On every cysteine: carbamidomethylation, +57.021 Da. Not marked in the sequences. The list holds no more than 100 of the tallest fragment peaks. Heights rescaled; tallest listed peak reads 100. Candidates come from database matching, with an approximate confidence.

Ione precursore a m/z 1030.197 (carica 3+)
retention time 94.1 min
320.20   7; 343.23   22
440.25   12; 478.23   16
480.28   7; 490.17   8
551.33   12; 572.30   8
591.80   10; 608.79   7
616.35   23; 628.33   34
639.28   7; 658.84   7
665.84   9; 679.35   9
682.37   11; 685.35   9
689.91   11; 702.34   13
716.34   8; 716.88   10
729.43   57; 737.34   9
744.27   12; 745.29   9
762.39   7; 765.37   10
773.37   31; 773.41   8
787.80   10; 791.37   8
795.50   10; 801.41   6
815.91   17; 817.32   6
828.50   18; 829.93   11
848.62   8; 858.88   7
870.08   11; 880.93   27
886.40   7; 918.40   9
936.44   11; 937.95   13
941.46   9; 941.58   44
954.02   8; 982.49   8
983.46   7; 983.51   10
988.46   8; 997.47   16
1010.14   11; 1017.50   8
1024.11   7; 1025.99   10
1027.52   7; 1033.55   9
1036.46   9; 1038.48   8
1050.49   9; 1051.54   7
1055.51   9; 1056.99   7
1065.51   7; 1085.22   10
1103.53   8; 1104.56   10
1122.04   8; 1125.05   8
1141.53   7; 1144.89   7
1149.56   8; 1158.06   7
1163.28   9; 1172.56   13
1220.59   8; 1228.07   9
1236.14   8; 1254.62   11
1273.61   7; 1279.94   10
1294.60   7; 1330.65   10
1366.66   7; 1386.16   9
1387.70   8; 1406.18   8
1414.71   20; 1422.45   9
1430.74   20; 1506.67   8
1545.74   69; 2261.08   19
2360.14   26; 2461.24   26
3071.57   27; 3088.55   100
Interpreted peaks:
* 343.23 = y3 +VPK
* 616.35 = y5 +WS
* 729.43 = y6 +I
* 828.50 = y7 +V
* 941.58 = y8 +L
* 2461.24 = y22
* 628.33 = b6
* 941.46 = b9 +PTD
* 591.80 = b11++ +LQ
* 1545.74 = b14 +FTD
* 773.37 = b14++
* 829.93 = b15++ +I
* 937.95 = b17++ +TD
* 2261.08 = b21
* 2360.14 = b22 +V
* 1122.04 = b21-H2O++
* 1414.71 = b26-NH3++
* 440.25 = KPDV internal
Potential peptides:
* STKPDVPTDLQFTDITDDSALVIWSVPK (0.90)
Molecular formula: C139H218N32O47 | Theoretical neutral mass: 3087.5652 Da | Protein match: Fibronectin (LOC113044581, A0A6P6JME4) | Neutral mass: 3087.569 Da

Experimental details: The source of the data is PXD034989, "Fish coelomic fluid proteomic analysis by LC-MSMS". The proteins were cleaved with trypsin. The mass spectrometer was timsTOF Pro.